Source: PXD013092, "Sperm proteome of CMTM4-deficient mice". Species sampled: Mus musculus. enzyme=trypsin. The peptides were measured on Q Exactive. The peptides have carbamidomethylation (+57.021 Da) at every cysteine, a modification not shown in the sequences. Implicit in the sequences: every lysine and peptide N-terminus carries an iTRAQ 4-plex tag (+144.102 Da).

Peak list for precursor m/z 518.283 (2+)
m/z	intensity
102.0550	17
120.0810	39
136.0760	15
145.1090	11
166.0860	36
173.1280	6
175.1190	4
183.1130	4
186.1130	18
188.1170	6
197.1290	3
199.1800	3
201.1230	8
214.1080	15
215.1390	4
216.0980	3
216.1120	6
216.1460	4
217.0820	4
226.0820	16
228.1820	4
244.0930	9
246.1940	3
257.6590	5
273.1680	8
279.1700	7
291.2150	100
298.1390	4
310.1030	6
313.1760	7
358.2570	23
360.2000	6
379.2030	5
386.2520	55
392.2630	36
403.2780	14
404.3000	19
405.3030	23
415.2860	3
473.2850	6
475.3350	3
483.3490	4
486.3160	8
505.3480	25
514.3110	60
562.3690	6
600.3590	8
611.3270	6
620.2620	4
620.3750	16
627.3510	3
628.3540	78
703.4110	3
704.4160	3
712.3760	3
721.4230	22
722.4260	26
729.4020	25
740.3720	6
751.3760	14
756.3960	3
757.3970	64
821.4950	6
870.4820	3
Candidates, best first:
1. AGLQNELF 99%
PTMs: only the fixed ones
Elemental formula: C44[13C]3H74N11[15N]O14
Calculated mass: 1034.5518 Da
Backbone bonds with an ion: 7 of 7
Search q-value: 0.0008
From protein: Zona pellucida-binding protein 1 (Zpbp, Q62522)
Taxon: Mus musculus
Peaks accounted for:
y1 +F 166.0860
y2 +L 279.1700
b1 +A 216.1460
b2 +G 273.1680
b3 +L 386.2520
b4 +Q 514.3110
b5 +N 628.3540
b6 +E 757.3970
b7 +L 870.4820
b5-NH3 611.3270
b6-NH3 740.3720
a3 358.2570
a4 486.3160
a5 600.3590
a6 729.4020
int. NE-CO 216.0980
int. NE-H2O 226.0820
int. NE 244.0930
imm(E) 102.0550
imm(F) 120.0810
intact tag 145.1090